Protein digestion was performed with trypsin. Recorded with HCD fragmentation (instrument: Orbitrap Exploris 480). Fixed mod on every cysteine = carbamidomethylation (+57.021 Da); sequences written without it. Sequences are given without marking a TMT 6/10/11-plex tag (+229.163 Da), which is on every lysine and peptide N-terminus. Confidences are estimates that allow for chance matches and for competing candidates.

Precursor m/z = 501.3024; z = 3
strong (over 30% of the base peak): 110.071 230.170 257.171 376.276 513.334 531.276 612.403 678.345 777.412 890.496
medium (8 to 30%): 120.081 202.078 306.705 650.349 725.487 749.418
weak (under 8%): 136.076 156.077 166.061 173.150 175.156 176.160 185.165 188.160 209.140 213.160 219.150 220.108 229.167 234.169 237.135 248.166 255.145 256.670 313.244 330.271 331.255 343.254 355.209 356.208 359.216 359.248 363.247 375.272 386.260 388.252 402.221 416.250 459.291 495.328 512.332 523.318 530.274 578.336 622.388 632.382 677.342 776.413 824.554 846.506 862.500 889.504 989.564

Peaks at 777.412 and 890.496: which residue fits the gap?
The gap comes to 113.084. The residue that fits is leucine or isoleucine (L/I), residue mass 113.084.

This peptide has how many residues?
Length: 8 residues.

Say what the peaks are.
y_1+ 376.276, y_2+ 513.334, y_2++ 257.171, y_3+ 612.403, y_3++ 306.705, y_4+ 725.487, y_4++ 363.247, y_5+ 824.554, b_1+ 416.250, b_2+ 531.276, b_3+ 678.345, b_4+ 777.412, b_5+ 890.496, b_6+ 989.564, y_1-NH3+ 359.248, y_2-H2O+ 495.328, a_1+ 388.252, a_3+ 650.349, a_4+ 749.418, a_5+ 862.500, internal-VI-CO 185.165, internal-VH-CO 209.140, internal-VI 213.160, internal-VH 237.135, H immonium 110.071, F immonium 120.081, cleaved tag 230.170

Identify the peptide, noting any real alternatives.
WDFVIVHK, 99%

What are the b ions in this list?
b1, b2, b3, b4, b5 and b6.

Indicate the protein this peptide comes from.
Peptidase S24-like (SAMN05421785_11065, A0A1N7QBD5, Chryseobacterium gambrini), residues 159 to 166; number of other genes with the same peptide: 2.

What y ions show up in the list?
y1, y2, y3, y4 and y5.